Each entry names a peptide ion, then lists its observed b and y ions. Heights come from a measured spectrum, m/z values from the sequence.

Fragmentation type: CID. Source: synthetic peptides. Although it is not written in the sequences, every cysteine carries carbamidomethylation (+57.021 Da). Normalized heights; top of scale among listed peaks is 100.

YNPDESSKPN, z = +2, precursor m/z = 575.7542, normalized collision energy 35
- 230.114 6 "y2"
- 278.114 47 "b2"
- 358.208 3 "y3"
- 437.201 80 "y8^2+"
- 445.241 5 "y4"
- 490.193 3 "b4"
- 494.223 3 "y9^2+"
- 509.727 1 "b9^2+"
- 532.273 10 "y5"
- 619.236 4 "b5"
- 661.315 4 "y6"
- 706.268 1 "b6"
- 776.342 3 "y7"
- 793.300 2 "b7"
- 873.395 100 "y8"
- 921.395 8 "b8"

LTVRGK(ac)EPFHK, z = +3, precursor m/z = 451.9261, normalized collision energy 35
- 147.113 1 "y1"
- 215.139 8 "b2"
- 235.658 1 "b4^2+"
- 264.650 4 "y4^2+"
- 284.172 1 "y2"
- 349.221 5 "b6^2+"
- 413.743 10 "b7^2+"
- 442.735 3 "y7^2+"
- 520.785 4 "y8^2+"
- 528.293 14 "y4"
- 570.320 100 "y9^2+"
- 604.333 8 "b10^2+"
- 620.844 70 "y10^2+"
- 657.336 3 "y5"
- 697.436 2 "b6"
- 826.478 3 "b7"

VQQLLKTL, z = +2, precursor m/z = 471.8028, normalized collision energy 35
- 228.134 58 "b2"
- 233.150 73 "y2"
- 237.668 3 "y4^2+"
- 294.210 1 "y5^2+"
- 356.193 32 "b3"
- 358.239 5 "y6^2+"
- 361.245 44 "y3"
- 406.255 50 "b7^2+"
- 422.269 13 "y7^2+"
- 582.361 81 "b5"
- 587.413 30 "y5"
- 710.456 50 "b6"
- 715.471 100 "y6"
- 811.504 34 "b7"
- 843.530 2 "y7"

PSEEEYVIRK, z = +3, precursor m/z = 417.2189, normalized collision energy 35
- 147.113 5 "y1"
- 185.092 6 "b2"
- 208.653 3 "y3^2+"
- 258.187 16 "y4^2+"
- 303.214 11 "y2"
- 314.135 4 "b3"
- 339.719 56 "y5^2+"
- 404.240 10 "y6^2+"
- 443.177 12 "b4"
- 468.761 10 "y7^2+"
- 515.366 46 "y4"
- 533.282 25 "y8^2+"
- 552.272 19 "b9^2+"
- 572.220 39 "b5"
- 576.798 100 "y9^2+"
- 678.430 9 "y5"
- 735.283 27 "b6"
- 807.472 2 "y6"
- 834.352 2 "b7"